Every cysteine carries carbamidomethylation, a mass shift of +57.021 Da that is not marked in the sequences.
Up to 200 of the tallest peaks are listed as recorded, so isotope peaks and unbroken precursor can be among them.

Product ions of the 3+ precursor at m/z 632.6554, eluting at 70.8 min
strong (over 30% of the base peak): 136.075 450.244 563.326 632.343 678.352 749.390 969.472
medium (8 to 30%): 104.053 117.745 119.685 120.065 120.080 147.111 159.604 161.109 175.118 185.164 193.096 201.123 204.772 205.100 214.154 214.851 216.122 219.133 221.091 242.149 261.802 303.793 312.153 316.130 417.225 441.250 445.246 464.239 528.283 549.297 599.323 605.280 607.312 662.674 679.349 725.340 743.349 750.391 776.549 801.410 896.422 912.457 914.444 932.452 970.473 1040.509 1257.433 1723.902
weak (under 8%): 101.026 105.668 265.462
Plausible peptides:
- IQEGVESLAGYADIFQR: firm
Calculated monoisotopic mass: 1894.9425 Da
Intensity explained: 55%
Backbone bonds with an ion: 10 of 16
Observed mass: 1894.944 Da
Order taken from the database: I1-Q2, E3-S7, F15-Q16
Fragment ions: 136.075 -> imm Y, 749.390 -> y6, 969.472 -> y8, 678.352 -> y5, 563.326 -> y4, 450.244 -> y3, 970.473 -> y8 iso1, 750.391 -> y6 iso1, 1040.509 -> y9, 120.080 -> imm F, 743.349 -> b7, 725.340 -> b7-H2O, 175.118 -> y1, 912.457 -> y7, 193.096 -> int(GY-CO), 201.123 -> int(SL), 221.091 -> int(GY), 242.149 -> b2, 214.154 -> a2

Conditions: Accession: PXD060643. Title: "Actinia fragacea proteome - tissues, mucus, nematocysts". The specimen is from Actinia fragacea. Recorded for this sample: extract: SDT buffer protein extract, trypsin digest. Enzymatic digestion was performed using trypsin. Spectra from Q Exactive HF.